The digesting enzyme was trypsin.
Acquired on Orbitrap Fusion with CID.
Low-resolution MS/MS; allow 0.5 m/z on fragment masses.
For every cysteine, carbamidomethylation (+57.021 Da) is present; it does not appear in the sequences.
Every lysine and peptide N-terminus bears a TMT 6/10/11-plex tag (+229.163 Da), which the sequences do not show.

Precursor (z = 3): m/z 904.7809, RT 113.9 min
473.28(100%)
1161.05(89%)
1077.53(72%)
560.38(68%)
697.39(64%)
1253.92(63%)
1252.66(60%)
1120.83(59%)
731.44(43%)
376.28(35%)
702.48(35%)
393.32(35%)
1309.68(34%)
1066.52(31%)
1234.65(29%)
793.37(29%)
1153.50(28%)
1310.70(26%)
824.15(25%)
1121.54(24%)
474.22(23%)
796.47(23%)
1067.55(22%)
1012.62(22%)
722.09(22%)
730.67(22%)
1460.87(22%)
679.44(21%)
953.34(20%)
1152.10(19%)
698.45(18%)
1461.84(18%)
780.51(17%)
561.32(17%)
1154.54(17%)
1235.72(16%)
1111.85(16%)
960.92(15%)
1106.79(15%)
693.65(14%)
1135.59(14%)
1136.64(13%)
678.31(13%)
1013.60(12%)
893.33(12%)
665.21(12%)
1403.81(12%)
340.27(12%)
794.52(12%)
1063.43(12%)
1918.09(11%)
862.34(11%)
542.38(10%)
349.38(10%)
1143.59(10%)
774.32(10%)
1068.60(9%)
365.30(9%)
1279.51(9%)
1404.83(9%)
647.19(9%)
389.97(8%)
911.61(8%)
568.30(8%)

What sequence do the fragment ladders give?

A precursor at m/z 904.7809 with charge 3+ means a neutral mass of 2711.321 Da.

y ladder as read from the C-terminus, with water plus a proton (19.018) as the base:
y1 376.28: +357.26 = K(+229.16)
y2 473.28: +97.00 = P
y3 560.38: +87.10 = S
y4 697.39: +137.01 = H
y5 796.47: +99.08 = V
y6 911.61: +115.14 = D
y7 1012.62: +101.01 = T
y8 1143.59: +130.97 = M
y10 1403.81: +260.22 = tentatively E + M, or F + L/I, or L/I + M(+15.99), or P + Y, order unknown
y11 1460.87: +57.06 = G
End of the y ladder to MH+: 1251.46 = a gap (residues unknown)

With a proton (1.007) as the starting point, the b ladder from the N-terminus reads:
b1 393.32: +392.31 = Y with the terminal +229.16
b ion 678.31: +284.99 = tentatively E + R, or V + W, order unknown
b ion 793.37: +115.06 = D
b ion 953.34: +159.97 = C(+57.02)
b ion 1066.52: +113.18 = L/I
b ion 1153.50: +86.98 = S
b ion 1252.66: +99.16 = V
b ion 1309.68: +57.02 = G

Together the steps give Y[gap 284.99]DCLSVG[gap 260.22]MTDVHSPK, with each open stretch written as its mass. Each L may be isoleucine.

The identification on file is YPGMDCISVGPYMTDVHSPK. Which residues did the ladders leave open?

PGM accounts for the 284.99 gap (calc. 285.115).
PY accounts for the 260.22 gap (calc. 260.116).
The peptide's calculated mass is 2711.316 Da.

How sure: 99%
Labelled peaks: 349.38 y4 2+, 365.30 a1, 376.28 y1, 393.32 b1, 473.28 y2, 474.22 y2 isotope, 542.38 y3-H2O, 560.38 y3, 561.32 y3 isotope, 678.31 b4, 679.44 y4-H2O, 697.39 y4, 698.45 y4 isotope, 702.48 y10 2+, 722.09 y11-H2O 2+, 774.32 y19 3+, 780.51 y12 2+, 793.37 b5, 794.52 b5 isotope, 796.47 y5, 824.15 y13 2+, 911.61 y6, 953.34 b6, 960.92 y15 2+, 1012.62 y7, 1013.60 y7 isotope, 1066.52 b7, 1067.55 b7 isotope, 1111.85 y18 2+ or b18-H2O 2+, 1120.83 b18 2+, 1135.59 b8-H2O, 1143.59 y8, 1153.50 b8, 1154.54 b8 isotope, 1161.05 y19 2+, 1234.65 b9-H2O, 1235.72 b9-H2O isotope, 1252.66 b9, 1309.68 b10, 1310.70 b10 isotope, 1403.81 y10, 1404.83 y10 isotope, 1460.87 y11, 1461.84 y11 isotope